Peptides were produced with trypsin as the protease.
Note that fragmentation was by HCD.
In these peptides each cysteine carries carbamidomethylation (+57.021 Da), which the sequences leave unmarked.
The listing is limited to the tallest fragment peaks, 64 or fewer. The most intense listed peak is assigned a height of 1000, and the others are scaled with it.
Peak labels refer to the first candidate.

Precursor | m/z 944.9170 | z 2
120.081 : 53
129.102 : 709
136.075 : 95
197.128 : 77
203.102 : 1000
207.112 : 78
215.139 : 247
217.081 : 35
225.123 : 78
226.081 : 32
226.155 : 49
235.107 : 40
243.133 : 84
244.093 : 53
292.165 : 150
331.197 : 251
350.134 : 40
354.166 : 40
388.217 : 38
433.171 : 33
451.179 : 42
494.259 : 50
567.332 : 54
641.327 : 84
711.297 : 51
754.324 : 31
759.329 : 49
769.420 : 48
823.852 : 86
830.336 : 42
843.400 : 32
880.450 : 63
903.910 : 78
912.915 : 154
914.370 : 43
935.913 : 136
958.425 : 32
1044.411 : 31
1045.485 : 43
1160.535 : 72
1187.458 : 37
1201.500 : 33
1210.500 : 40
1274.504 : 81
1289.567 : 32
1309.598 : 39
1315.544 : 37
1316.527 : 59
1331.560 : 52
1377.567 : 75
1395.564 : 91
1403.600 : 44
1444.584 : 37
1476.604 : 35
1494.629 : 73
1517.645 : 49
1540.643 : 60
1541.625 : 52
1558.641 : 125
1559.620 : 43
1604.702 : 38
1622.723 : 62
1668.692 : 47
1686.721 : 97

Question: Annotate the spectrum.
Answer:
120.08 → imm(F)
136.08 → imm(Y)
203.10 → y2
215.14 → a2
225.12 → b2-H2O
226.08 → EN-H2O internal
226.16 → KP internal
243.13 → b2
244.09 → EN internal
292.17 → YK internal
331.20 → y3
354.17 → b3-H2O
494.26 → y4
641.33 → y5
711.30 → b6-H2O
759.33 → y12 2+
769.42 → y6
823.85 → y13 2+
880.45 → y7-H2O
912.92 → p-CH4SO 2+
935.91 → p-H2O 2+
1160.54 → y9
1289.57 → y10
1377.57 → b11-H2O
1395.56 → b11
1403.60 → y11
1494.63 → b12-CH4SO
1517.65 → y12
1558.64 → b12
1622.72 → b13-CH4SO
1686.72 → b13

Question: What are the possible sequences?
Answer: EIENNEDM[Oxidation]EKFYKPS
Reliability: confident